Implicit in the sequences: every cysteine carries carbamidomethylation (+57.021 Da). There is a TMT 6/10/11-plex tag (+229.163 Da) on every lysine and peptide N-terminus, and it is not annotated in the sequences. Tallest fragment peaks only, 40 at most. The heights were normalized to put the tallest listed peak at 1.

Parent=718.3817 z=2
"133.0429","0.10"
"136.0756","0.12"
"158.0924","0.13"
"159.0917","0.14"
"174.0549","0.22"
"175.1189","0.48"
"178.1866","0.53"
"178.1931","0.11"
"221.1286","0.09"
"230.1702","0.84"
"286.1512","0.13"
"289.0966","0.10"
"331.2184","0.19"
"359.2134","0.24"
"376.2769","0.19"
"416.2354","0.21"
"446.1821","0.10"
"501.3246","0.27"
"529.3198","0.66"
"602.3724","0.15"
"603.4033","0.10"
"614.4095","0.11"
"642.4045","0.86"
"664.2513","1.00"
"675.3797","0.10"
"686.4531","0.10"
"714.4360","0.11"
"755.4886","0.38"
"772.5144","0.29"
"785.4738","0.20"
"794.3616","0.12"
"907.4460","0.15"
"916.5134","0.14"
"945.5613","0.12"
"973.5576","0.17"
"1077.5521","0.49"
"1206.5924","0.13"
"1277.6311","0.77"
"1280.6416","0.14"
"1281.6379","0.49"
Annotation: 175.1189 y1 +R | 794.3616 y5 | 907.4460 y6 +L | 1077.5521 y8 +GL | 359.2134 b1 +E | 416.2354 b2 +G | 529.3198 b3 +L | 642.4045 b4 +L | 755.4886 b5 +L | 973.5576 b6 +W[Dioxidation] | 158.0924 y1-NH3 | 286.1512 y2-NH3 | 446.1821 y3-NH3 | 664.2513 y4-NH3 | 331.2184 a1 | 501.3246 a3 | 614.4095 a4 | 945.5613 a6 | 289.0966 int. CQ | 133.0429 Imm-C(cam) | 159.0917 Imm-W | 230.1702 intact tag
Possible sequences:
* EGLLLW[Dioxidation]CQR (confidence 0.90)
Modifications: dioxidation on W6
Elemental formula: C60[13C]4H103N16[15N]O18S
Calculated mass: 1434.7492 Da
Error: -0.3 ppm
Explained intensity: 64%
Bond coverage: 7 of 8
Measured neutral mass: 1434.749 Da
Residues whose order the peaks leave open: C7-Q8

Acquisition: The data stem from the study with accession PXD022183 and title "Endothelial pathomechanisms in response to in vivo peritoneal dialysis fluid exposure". Species: Homo sapiens. Proteins were digested with trypsin. Fragmentation: HCD; instrument: Q Exactive.